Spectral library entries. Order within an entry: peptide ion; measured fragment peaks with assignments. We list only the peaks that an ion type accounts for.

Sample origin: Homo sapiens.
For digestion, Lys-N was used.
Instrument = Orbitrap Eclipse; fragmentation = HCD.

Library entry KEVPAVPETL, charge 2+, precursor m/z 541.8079
132.102 (17) y1
199.107 (16) internal-PE-CO
215.139 (9) y2-H2O
227.101 (50) internal-PE
233.149 (38) y2
240.133 (7) b2-H2O
268.165 (33) internal-VPA
328.150 (29) internal-PET
339.200 (9) b3-H2O
344.180 (8) y3-H2O
357.213 (26) b3
441.233 (33) y4-H2O
459.245 (55) y4
508.272 (8) b5-NH3
525.301 (43) b5
596.372 (18) a6
606.356 (17) b6-H2O
624.368 (100) b6
850.468 (21) b8
Confidence: 0.99

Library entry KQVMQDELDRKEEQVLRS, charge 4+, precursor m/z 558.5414
120.081 (37) b2-H2O++
474.305 (50) y4
487.267 (29) b4
515.245 (28) internal-KEEQ
554.280 (28) p-NH3++++
572.820 (27) y9++
602.361 (28) y5
630.341 (49) y10++
658.998 (35) y16+++
686.885 (83) y11++
742.384 (46) y12-H2O++
751.399 (70) y12++
808.906 (100) y13++
863.934 (32) y14-H2O++
864.447 (40) y14-NH3++
872.939 (44) y14++
938.456 (79) y15++
Confidence: 0.99